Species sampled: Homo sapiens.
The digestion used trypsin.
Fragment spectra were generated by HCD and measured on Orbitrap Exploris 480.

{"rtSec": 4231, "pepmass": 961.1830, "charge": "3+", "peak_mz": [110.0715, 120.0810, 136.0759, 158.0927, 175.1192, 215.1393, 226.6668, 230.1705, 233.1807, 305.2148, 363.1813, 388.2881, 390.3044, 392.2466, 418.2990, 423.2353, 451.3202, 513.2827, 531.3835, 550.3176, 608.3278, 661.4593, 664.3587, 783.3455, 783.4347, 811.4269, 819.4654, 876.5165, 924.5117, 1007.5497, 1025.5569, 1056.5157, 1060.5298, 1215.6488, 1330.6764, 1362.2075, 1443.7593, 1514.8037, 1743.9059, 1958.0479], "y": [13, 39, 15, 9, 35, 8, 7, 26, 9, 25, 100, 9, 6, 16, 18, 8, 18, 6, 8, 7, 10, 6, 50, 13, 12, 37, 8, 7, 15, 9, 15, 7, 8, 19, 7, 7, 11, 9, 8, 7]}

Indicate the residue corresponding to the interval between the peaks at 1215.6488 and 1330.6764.
It works out to 115.0276, which fits aspartate (D) (residue mass 115.0269).

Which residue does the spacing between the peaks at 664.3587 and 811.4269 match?
Subtraction gives 147.0682, which matches the residue mass of phenylalanine (F) (147.0684).

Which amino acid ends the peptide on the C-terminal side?
R = arginine.

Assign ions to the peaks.
175.1192 [y1] | 363.1813 [y3] | 783.3455 [y7] | 1215.6488 [y8] | 608.3278 [y8++] | 1330.6764 [y9] | 1443.7593 [y10] | 1514.8037 [y11] | 1743.9059 [y13] | 1958.0479 [y15] | 392.2466 [b1] | 550.3176 [b3] | 664.3587 [b4] | 811.4269 [b5] | 924.5117 [b6] | 1025.5569 [b7] | 158.0927 [y1-NH3] | 1007.5497 [b7-H2O] | 783.4347 [a5] | 215.1393 [int. LT] | 120.0810 [immonium F] | 305.2148 [intact tag]

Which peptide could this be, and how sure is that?
[TMTpro]-STGNFLTLTQAIDK[TMTpro]FSADGMR (99%)

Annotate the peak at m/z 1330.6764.
The ion y9 gives the peak at m/z 1330.6764; it corresponds to the last 9 residues (DKFSADGMR), charge 1+.